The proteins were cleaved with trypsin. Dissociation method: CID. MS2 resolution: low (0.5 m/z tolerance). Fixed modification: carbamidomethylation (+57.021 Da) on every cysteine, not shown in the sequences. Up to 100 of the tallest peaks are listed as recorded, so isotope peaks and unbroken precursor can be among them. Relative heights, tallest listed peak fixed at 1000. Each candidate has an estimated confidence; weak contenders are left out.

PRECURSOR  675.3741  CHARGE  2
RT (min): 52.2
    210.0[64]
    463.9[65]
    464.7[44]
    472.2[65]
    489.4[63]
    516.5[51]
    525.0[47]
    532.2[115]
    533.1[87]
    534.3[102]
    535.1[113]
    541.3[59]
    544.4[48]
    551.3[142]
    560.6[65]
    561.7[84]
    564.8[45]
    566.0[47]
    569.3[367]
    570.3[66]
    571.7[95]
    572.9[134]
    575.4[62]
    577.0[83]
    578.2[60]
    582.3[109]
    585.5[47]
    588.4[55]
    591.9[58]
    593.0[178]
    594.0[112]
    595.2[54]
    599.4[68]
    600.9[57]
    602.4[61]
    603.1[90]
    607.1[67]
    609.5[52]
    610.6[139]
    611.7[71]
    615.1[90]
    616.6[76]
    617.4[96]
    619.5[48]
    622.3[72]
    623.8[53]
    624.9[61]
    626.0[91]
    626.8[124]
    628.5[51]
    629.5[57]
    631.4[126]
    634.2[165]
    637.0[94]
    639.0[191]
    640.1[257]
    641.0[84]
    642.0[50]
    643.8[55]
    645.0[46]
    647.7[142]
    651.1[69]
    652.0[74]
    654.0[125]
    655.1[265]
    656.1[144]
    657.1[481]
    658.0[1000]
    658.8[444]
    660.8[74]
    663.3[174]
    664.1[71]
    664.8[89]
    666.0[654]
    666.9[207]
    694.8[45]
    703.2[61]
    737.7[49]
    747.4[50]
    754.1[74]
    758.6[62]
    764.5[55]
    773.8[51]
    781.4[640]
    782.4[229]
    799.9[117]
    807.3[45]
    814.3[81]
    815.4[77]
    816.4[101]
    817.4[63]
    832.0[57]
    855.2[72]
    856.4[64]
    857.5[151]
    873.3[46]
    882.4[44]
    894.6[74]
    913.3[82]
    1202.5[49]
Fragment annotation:
y4: 472.2
y7 +PPD: 781.4
y8 +L: 894.6
y12²⁺: 626.8
b6: 569.3
b6-H2O: 551.3
prec-H2O²⁺: 666.0
y7 isotope: 782.4
Top hit: PSSLALPPDSPLR [low]
Precursor neutral mass: 1348.734 Da